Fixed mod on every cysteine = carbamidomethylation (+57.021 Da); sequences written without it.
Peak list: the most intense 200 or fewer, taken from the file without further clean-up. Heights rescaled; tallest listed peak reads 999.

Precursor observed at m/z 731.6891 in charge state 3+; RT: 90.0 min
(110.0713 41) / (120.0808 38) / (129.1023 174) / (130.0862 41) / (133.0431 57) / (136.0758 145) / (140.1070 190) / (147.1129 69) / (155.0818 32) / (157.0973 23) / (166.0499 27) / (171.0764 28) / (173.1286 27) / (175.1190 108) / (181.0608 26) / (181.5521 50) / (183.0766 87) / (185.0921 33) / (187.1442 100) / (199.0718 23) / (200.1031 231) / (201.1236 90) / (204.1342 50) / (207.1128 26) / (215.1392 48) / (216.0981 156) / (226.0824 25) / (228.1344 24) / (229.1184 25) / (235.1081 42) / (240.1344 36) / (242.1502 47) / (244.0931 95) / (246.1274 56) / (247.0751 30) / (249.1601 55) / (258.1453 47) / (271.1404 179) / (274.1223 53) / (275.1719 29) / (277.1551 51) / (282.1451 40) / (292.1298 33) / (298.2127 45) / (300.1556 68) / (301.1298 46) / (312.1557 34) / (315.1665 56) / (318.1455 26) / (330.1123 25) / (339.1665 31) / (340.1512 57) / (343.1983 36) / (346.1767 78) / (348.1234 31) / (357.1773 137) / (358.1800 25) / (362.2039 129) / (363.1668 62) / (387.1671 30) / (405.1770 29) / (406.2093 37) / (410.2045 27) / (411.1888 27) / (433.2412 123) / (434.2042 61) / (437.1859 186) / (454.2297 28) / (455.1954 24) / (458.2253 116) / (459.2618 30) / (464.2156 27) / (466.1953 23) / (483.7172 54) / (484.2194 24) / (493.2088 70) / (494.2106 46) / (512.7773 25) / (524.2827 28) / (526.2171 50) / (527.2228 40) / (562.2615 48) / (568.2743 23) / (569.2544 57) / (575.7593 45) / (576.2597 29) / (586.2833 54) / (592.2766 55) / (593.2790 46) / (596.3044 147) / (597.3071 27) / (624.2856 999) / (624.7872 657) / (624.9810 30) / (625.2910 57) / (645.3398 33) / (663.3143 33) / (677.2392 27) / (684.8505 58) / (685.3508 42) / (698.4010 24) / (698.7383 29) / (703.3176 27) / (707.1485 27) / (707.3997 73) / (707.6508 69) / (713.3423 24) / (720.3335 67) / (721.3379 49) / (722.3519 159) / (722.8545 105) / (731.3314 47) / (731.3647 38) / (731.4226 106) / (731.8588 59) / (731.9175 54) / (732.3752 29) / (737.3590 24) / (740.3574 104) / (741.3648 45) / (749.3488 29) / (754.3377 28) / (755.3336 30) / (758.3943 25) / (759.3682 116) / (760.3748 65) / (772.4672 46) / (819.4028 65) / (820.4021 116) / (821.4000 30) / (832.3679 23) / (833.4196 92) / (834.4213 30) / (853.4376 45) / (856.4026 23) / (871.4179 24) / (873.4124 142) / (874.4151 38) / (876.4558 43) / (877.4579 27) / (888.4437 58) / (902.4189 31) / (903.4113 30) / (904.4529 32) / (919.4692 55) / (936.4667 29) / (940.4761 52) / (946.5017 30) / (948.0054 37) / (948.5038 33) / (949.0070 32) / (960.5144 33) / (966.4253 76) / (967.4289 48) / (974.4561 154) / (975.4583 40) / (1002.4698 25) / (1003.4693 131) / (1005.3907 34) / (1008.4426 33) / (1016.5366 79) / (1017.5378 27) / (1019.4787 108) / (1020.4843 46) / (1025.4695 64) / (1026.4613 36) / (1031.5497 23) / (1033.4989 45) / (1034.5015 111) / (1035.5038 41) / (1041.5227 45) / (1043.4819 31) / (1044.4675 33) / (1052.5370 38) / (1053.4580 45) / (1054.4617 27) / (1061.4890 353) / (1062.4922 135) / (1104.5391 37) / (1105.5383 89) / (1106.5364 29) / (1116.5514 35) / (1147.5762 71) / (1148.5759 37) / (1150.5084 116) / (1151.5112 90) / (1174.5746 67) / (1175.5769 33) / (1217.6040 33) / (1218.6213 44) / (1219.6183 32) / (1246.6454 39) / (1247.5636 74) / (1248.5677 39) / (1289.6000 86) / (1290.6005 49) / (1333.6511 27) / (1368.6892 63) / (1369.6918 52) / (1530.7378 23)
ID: AQAYQTGK[+56.0262]DISTNYYASQK (confidence 0.90)
Mods: propionylation on K8; Chemical formula: C96H145N25O34; Monoisotopic mass: 2192.0386 Da; Intensity explained: 30%; Backbone bonds with an ion: 17 of 18; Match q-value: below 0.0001; Source protein: Endoplasmin (HSP90B1, P14625); Species: Homo sapiens
Peak assignments: 147.1129 y1; 275.1719 y2; 362.2039 y3; 433.2412 y4; 596.3044 y5; 759.3682 y6; 873.4124 y7; 974.4561 y8; 1061.4890 y9; 1174.5746 y10; 1289.6000 y11; 737.3590 y12^2; 1530.7378 y13; 200.1031 b2; 271.1404 b3; 434.2042 b4; 562.2615 b5; 663.3143 b6; 720.3335 b7; 904.4529 b8; 1019.4787 b9; 129.1023 y1-H2O; 130.0862 y1-NH3; 258.1453 y2-NH3; 1043.4819 y9-H2O; 1044.4675 y9-NH3; 871.4179 y15-H2O^2; 183.0766 b2-NH3; 406.2093 a4; 876.4558 a8; 343.1983 TGK[+56.0262] internal; 357.1773 GK[+56.0262]D internal; 363.1668 QAY internal; 458.2253 TGK[+56.0262]D internal; 464.2156 AYQT internal; 466.1953 STNY internal; 136.0758 immonium Y; 358.1800 GK[+56.0262]D internal+i; 597.3071 y5+i; 721.3379 b7+i; 760.3748 y6+i; 874.4151 y7+i; 877.4579 a8+i; 975.4583 y8+i; 1020.4843 b9+i; 1062.4922 y9+i; 1175.5769 y10+i; 1290.6005 y11+i

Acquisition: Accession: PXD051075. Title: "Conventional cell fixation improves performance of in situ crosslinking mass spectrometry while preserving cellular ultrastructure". The study's record names Escherichia coli and Homo sapiens. Conditions of this sample: strain: A549; material: cells; treatment: no fixation; dose: 1 mM labeling reagent; time: 30 min labeling; medium: Ham's F-12K with 10% FBS. The digest was prepared with trypsin. The instrument was Orbitrap Eclipse, and the fragmentation method was HCD.